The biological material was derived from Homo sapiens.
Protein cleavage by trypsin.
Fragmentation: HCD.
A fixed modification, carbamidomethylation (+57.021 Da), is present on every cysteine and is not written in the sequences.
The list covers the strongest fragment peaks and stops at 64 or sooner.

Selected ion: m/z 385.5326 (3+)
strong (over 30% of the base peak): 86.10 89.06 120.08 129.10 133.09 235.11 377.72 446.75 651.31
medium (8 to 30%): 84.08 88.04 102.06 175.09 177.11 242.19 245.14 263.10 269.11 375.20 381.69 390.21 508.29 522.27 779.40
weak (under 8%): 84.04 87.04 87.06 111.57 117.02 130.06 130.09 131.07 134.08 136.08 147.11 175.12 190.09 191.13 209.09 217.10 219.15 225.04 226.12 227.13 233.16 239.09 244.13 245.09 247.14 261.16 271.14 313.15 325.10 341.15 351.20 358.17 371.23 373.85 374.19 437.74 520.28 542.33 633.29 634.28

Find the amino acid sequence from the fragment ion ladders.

Given a precursor m/z of 385.5326 and a charge of 3+, the neutral mass equals 1153.576 Da.

We read the y series from the C-terminus, starting from water plus a proton (19.018):
y1 147.11: +128.09 = K
y2 261.16: +114.05 = N
y3 375.20: +114.04 = N
y4 522.27: +147.07 = F
y5 651.31: +129.04 = E
y6 779.40: +128.09 = K
Last y ion to MH+: 375.18 = a gap that this step does not resolve

So far the sequence reads (375.18 Da)KEFNNK, with masses in place of the unread parts.

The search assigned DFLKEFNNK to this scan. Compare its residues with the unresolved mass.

375.18 = DFL (calculated 375.179)
Its calculated mass is 1153.577 Da, and the precursor gives 1153.576.

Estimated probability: 99%
Assigned peaks:
147.11  y1
261.16  y2
375.20  y3
522.27  y4
651.31  y5
779.40  y6
390.21  y6(2+)
446.75  y7(2+)
520.28  y8(2+)
263.10  b2
129.10  y1-18
130.09  y1-17
244.13  y2-17
633.29  y5-18
634.28  y5-17
437.74  y7-18(2+)
245.09  b2-18
358.17  b3-18
381.69  b6-18(2+)
88.04  a1
235.11  a2
242.19  internal LK
371.23  internal LKE
84.04  E-18 immonium
84.08  K-17 immonium
86.10  L/I immonium
87.06  N immonium
102.06  E immonium
120.08  F immonium